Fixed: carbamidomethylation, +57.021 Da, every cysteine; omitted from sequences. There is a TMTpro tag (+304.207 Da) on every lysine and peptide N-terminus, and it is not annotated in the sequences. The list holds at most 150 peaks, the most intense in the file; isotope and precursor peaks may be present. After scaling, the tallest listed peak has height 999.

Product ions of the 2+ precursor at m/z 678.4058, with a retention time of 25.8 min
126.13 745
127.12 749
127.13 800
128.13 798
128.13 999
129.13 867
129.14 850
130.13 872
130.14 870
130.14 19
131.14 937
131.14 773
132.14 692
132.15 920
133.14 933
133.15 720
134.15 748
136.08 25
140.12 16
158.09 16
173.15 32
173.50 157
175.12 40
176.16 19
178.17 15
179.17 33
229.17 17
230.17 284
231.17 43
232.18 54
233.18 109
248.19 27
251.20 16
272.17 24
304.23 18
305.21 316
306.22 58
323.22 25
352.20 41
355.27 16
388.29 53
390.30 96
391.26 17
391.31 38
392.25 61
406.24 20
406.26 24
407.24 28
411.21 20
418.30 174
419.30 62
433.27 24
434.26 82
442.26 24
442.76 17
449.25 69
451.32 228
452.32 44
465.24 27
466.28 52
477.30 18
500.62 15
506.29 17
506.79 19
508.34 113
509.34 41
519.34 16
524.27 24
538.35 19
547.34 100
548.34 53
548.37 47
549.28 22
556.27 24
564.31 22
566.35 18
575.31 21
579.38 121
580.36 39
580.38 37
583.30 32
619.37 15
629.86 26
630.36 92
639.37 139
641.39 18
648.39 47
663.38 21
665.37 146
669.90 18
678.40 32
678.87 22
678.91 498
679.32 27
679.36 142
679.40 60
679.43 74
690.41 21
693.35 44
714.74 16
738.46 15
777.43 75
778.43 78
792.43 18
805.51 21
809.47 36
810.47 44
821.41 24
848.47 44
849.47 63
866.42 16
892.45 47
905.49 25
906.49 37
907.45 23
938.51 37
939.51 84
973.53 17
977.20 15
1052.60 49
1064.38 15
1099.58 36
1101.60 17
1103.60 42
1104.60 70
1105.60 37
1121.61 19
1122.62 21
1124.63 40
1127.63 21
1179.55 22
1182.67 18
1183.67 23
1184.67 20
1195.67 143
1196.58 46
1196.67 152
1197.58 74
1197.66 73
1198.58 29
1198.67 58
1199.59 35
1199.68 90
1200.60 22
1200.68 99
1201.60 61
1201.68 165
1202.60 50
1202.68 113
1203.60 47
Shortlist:
1. IETEAGK (prob. 0.98)
Mods: only the fixed ones
Chemical formula: C47[13C]14H104N10[15N]4O19
Share of listed intensity explained: 73%
Backbone bonds with an ion: 6 of 6
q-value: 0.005
Order not fixed by the main ion series: none
Annotation: 126.13 [tag reporter], 127.12 [tag reporter], 127.13 [tag reporter], 128.13 [tag reporter], 128.13 [tag reporter], 129.13 [tag reporter], 129.14 [tag reporter], 130.13 [tag reporter], 130.14 [tag reporter], 130.14 [tag reporter], 131.14 [tag reporter], 131.14 [tag reporter], 132.14 [tag reporter], 132.15 [tag reporter], 133.14 [tag reporter], 133.15 [tag reporter], 134.15 [tag reporter], 305.21 [intact tag], 306.22 [intact tag 13C], 390.30 [a1], 391.31 [a1 13C], 418.30 [b1], 419.30 [b1 13C], 451.32 [y1], 452.32 [y1 13C], 508.34 [y2], 509.34 [y2 13C], 519.34 [a2], 547.34 [b2], 548.34 [b2 13C], 579.38 [y3], 580.38 [y3 13C], 648.39 [b3], 678.40 [precursor 2+], 690.41 [y4-H2O], 777.43 [b4], 809.47 [y5], 848.47 [b5], 905.49 [b6], 938.51 [y6]

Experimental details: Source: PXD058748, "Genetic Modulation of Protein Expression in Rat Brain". Derived from Rattus norvegicus. Sample conditions: material: whole brain. Cleavage enzyme: trypsin. MS instrument: Orbitrap Fusion | fragmentation: HCD.